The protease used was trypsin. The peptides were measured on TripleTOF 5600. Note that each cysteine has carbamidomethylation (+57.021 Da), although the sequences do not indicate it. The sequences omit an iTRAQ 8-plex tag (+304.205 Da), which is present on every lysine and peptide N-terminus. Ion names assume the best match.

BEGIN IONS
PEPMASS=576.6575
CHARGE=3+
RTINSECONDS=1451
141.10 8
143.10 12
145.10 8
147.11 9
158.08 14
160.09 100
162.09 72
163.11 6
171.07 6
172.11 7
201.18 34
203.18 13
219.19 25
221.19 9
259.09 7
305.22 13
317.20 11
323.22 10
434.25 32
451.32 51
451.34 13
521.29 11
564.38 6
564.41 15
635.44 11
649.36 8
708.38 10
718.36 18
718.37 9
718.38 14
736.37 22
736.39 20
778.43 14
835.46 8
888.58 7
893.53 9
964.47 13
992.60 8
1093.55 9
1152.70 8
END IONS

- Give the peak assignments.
  451.32  y1
564.41  y2
635.44  y3
893.53  y5
992.60  y6
434.25  b1
521.29  b2
736.39  b4
835.46  b5
964.47  b6
1093.55  b7
718.36  b4-H2O
305.22  cleaved tag

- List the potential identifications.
  ESQSVEEALK
Estimated probability: 99%

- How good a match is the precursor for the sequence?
  Against the calculated m/z of 576.6594, the error is -3.2 ppm.

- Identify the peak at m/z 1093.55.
  The m/z 1093.55 peak is b7, meaning the first 7 residues (ESQSVEE), charge 1+.

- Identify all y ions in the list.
  y1, y2, y3, y5 and y6.